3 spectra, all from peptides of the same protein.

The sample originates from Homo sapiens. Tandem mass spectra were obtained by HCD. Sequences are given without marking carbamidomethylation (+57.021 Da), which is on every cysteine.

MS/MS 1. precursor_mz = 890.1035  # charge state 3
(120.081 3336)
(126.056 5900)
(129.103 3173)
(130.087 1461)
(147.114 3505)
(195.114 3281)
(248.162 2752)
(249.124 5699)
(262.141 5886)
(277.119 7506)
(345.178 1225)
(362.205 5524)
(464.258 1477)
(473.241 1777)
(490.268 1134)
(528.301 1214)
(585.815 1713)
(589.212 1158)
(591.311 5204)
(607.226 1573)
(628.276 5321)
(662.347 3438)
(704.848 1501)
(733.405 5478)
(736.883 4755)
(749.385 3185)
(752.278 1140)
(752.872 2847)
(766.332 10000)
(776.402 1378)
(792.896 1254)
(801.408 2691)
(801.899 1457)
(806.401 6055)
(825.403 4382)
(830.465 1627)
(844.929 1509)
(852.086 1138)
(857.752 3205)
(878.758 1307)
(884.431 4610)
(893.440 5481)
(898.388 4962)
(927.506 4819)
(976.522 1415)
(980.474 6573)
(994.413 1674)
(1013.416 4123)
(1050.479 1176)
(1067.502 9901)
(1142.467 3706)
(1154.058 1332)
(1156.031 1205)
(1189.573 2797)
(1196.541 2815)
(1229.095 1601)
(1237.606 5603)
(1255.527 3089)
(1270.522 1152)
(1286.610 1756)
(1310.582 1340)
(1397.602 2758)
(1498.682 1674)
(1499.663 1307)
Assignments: 147.114 is y1, 248.162 is y2, 362.205 is y3, 490.268 is y4, 591.311 is y5, 662.347 is y6, 749.385 is y7, 806.401 is y8, 893.440 is y9, 980.474 is y10, 1067.502 is y11, 1196.541 is y12, 1310.582 is y13, 1397.602 is y14, 1498.682 is y15, 1237.606 is y24²⁺, 825.403 is y24³⁺, 857.752 is y25³⁺, 195.114 is b2, 927.506 is b9, 464.258 is b9²⁺, 528.301 is b10²⁺, 585.815 is b11²⁺, 736.883 is b14²⁺, 801.408 is b15²⁺, 844.929 is b16²⁺, 1154.058 is b23²⁺, 129.103 is y1-H2O, 130.087 is y1-NH3, 345.178 is y3-NH3, 473.241 is y4-NH3, 1050.479 is y11-NH3, 1229.095 is y24-NH3²⁺, 792.896 is b15-NH3²⁺, 884.431 is parent-NH3³⁺
Putative peptide: PPPPRPVADKDTSNESSSGSATQNTK 0.99

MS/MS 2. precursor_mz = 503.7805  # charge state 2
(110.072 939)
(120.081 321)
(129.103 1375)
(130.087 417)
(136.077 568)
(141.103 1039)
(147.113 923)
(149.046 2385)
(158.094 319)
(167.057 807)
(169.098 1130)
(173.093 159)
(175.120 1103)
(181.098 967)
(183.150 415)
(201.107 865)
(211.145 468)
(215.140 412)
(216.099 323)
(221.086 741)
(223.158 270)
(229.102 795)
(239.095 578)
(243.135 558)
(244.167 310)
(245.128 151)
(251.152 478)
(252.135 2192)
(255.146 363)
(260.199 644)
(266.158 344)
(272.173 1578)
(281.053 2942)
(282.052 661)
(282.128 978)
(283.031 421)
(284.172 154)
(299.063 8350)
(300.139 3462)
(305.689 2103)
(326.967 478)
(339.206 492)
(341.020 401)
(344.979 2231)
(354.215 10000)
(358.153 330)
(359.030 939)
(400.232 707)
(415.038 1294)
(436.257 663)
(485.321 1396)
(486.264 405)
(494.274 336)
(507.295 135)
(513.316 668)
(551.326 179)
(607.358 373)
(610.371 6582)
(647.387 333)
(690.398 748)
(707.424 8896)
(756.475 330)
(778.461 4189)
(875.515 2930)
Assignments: 175.120 is y1, 272.173 is y2, 400.232 is y3, 513.316 is y4, 610.371 is y5, 305.689 is y5²⁺, 707.424 is y6, 354.215 is y6²⁺, 778.461 is y7, 875.515 is y8, 229.102 is b2, 300.139 is b3, 158.094 is y1-NH3, 255.146 is y2-NH3, 690.398 is y6-NH3, 282.128 is b3-H2O, 201.107 is a2, 141.103 is int(PA-CO), 169.098 is int(PA), 183.150 is int(PL-CO), 211.145 is int(PL), 339.206 is int(PLQ), 436.257 is int(PPLQ)
Putative peptide: MPAPPLQPR 0.99

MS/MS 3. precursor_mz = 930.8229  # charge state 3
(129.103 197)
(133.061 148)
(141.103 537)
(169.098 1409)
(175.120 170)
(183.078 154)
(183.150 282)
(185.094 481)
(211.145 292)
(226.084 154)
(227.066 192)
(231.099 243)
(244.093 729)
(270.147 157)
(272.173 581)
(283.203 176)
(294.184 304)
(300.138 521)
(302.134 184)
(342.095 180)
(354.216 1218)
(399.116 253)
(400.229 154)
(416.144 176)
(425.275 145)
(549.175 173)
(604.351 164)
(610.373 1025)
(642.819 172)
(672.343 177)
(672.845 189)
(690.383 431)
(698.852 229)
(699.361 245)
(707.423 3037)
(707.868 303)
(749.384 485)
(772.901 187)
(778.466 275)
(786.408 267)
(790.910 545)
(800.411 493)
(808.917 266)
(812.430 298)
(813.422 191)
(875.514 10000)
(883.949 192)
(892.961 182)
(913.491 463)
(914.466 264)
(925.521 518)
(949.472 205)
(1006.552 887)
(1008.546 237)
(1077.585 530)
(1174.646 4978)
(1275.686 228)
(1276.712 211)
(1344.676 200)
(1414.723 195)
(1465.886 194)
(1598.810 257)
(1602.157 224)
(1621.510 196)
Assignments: 175.120 is y1, 272.173 is y2, 400.229 is y3, 610.373 is y5, 707.423 is y6, 354.216 is y6²⁺, 778.466 is y7, 875.514 is y8, 1006.552 is y9, 1077.585 is y10, 1174.646 is y11, 1275.686 is y12, 812.430 is b7, 925.521 is b8, 672.343 is b12²⁺, 1414.723 is b13, 707.868 is b13²⁺, 808.917 is b15²⁺, 892.961 is b17²⁺, 698.852 is b13-H2O²⁺, 699.361 is b13-NH3²⁺, 749.384 is b14-H2O²⁺, 1598.810 is b15-H2O, 800.411 is b15-NH3²⁺, 883.949 is b17-H2O²⁺, 949.472 is b18-H2O²⁺, 141.103 is int(PA-CO), 169.098 is int(PA), 183.150 is int(PL-CO), 211.145 is int(PL), 231.099 is int(TE), 270.147 is int(PAT), 300.138 is int(PAM), 302.134 is int(ATE), 604.351 is int(PAPPLQ), 672.845 is b12²⁺ 13C
Putative peptide: KERPATELSTTEATTPAMPAPPLQPR 0.99

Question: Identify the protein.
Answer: Muscarinic acetylcholine receptor M4 (CHRM4, P08173).

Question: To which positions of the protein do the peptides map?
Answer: PPPPRPVADKDTSNESSSGSATQNTK (281-306), KERPATELSTTEATTPAMPAPPLQPR (306-331), MPAPPLQPR (323-331).

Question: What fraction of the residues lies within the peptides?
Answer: Out of 479 residues, 51; that is 11%.